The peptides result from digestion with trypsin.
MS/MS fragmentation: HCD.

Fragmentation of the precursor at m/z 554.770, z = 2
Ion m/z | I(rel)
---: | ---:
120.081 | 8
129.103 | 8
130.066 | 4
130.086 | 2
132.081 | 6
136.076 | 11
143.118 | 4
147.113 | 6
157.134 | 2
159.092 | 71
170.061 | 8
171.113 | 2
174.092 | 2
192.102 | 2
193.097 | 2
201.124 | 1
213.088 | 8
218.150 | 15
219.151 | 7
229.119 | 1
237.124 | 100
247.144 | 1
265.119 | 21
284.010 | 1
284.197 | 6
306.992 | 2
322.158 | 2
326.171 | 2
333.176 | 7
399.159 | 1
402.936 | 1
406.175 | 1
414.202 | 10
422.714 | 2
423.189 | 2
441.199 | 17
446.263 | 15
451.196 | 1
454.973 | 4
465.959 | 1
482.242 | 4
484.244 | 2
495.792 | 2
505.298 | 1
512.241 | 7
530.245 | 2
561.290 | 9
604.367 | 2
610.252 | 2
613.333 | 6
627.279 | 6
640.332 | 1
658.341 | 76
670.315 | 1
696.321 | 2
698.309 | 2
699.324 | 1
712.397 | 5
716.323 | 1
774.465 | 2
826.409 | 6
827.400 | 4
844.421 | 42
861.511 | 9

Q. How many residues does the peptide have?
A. 9 residues long.

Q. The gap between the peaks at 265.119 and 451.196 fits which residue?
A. The observed gap, 186.077, agrees with the residue mass of tryptophan (W), 186.079.

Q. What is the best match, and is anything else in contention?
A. TYWPDLDAK [99%]

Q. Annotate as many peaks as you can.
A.
* 147.113 = y1 +K
* 218.150 = y2 +A
* 333.176 = y3 +D
* 446.263 = y4 +L
* 561.290 = y5 +D
* 658.341 = y6 +P
* 844.421 = y7 +W
* 422.714 = y7++
* 265.119 = b2 +TY
* 451.196 = b3 +W
* 129.103 = y1-H2O
* 130.086 = y1-NH3
* 201.124 = y2-NH3
* 640.332 = y6-H2O
* 826.409 = y7-H2O
* 827.400 = y7-NH3
* 414.202 = y7-NH3++
* 530.245 = b4-H2O
* 237.124 = a2
* 213.088 = int(PD)
* 229.119 = int(DL)
* 326.171 = int(PDL)
* 441.199 = int(PDLD)
* 136.076 = imm Y
* 159.092 = imm W